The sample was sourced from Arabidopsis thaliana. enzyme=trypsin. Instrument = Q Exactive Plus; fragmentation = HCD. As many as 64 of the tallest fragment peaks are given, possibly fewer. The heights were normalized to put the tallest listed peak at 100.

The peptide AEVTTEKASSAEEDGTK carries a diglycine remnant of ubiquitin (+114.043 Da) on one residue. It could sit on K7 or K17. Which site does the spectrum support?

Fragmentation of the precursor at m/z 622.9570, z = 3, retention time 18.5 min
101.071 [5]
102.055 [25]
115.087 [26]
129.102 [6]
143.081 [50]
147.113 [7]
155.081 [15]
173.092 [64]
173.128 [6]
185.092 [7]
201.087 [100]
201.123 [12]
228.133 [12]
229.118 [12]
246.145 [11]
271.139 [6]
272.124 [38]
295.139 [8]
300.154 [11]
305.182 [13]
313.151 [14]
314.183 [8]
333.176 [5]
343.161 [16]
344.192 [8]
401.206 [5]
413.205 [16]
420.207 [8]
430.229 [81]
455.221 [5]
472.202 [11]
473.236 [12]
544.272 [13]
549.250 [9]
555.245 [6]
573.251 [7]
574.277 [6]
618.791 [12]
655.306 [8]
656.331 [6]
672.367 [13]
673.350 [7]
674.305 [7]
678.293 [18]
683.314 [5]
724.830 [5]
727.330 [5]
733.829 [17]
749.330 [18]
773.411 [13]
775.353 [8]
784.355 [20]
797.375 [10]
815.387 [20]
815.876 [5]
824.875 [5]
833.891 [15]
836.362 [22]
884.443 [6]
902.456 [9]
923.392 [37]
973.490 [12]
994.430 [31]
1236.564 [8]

What is seen for y8 at 836.362, y9 at 923.392 and y10 at 994.430 fits K7 and does not fit K17. The site is K7, that is, AEVTTEK[GG]ASSAEEDGTK.

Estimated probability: 99%
Interpreted peaks: immonium E = 102.06 | y1-H2O = 129.10 | y1 = 147.11 | a2 = 173.09 | internal VT-CO = 173.13 | b2 = 201.09 | internal VT = 201.12 | internal EV = 229.12 | b3 = 300.15 | y3 = 305.18 | internal K[GG]A = 314.18 | b4 = 401.21 | y4 = 420.21 | internal TEK[GG]-H2O = 455.22 | internal TEK[GG] = 473.24 | internal TEK[GG]A = 544.27 | y5 = 549.25 | y11++ = 618.79 | y12-H2O++ = 674.31 | y6 = 678.29 | y12++ = 683.31 | y13-H2O++ = 724.83 | y13++ = 733.83 | y7 = 749.33 | y14-H2O++ = 775.35 | y14++ = 784.36 | y15++ = 833.89 | y8 = 836.36 | y9 = 923.39 | y10 = 994.43 | y11 = 1236.56